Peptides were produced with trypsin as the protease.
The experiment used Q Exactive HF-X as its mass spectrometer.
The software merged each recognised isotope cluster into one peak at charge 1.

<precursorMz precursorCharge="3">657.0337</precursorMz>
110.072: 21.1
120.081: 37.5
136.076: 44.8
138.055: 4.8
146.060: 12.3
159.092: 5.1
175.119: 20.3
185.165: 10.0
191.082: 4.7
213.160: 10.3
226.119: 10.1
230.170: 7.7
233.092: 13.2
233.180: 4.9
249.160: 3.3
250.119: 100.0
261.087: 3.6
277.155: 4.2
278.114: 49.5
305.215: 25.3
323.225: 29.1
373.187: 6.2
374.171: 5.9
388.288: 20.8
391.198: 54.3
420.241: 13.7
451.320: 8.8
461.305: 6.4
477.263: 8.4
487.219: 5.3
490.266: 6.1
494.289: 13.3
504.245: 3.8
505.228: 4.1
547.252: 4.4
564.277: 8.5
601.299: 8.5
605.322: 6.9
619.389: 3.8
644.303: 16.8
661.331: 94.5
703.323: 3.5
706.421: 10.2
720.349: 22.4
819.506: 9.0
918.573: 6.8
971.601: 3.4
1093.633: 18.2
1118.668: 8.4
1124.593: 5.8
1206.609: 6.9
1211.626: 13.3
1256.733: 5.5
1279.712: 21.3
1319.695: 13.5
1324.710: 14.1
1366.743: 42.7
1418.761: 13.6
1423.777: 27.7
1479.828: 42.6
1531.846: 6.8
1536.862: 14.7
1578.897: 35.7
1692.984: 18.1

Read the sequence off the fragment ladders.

The neutral mass calculated from the precursor m/z 657.0337 and charge 3+ is 1968.079 Da.

The y ions, taken from the C-terminus, build up from water plus a proton (19.018):
y1 175.119: +156.101 = R
y? 564.277: +389.158 = a gap (residues unknown)
y? 661.331: +97.054 = P
y? 1093.633: +432.302 = K(+304.21)
y? 1279.712: +186.079 = W
y? 1366.743: +87.031 = S
y? 1479.828: +113.085 = L/I
y? 1578.897: +99.069 = V
Gap from the last y ion to MH+: 390.19 = a gap (residues unknown)

The b series is read from the N-terminus and starts from a proton (1.007):
b2 278.114: +277.107 = a mass that would fit N + Y
b3 391.198: +113.084 = L/I
b4 490.266: +99.068 = V

The steps fix <gap 277.107>LVLSWK(tmtpro)P<gap 389.158>R, where a mass stands for residues that they leave open. Mass does not tell L from I, so L stands for either.

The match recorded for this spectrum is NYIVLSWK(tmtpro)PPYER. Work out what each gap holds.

277.107 Da is NY, whose residues add up to 277.106.
389.158 Da is PYE, whose residues add up to 389.159.
Peptide mass: 1968.079 Da (calculated).

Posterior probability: 0.99
Peak assignments: 250.119 is a2, 661.331 is y5, 391.198 is b3, 278.114 is b2, 136.076 is imm. Y, 1366.743 is y8, 1479.828 is y9, 1578.897 is y10, 305.215 is tag ion, 1279.712 is y7, 175.119 is y1, 1093.633 is y6, 644.303 is y5-NH3, 213.160 is internal-IV, 706.421 is internal-SWK(tmtpro), 185.165 is internal-IV-CO, 819.506 is internal-LSWK(tmtpro), 564.277 is y4, 373.187 is b3-H2O, 490.266 is b4, 374.171 is b3-NH3, 487.219 is internal-PPYE, 159.092 is imm. W, 547.252 is y4-NH3, 277.155 is internal-YI, 619.389 is internal-WK(tmtpro), 261.087 is b2-NH3, 249.160 is internal-YI-CO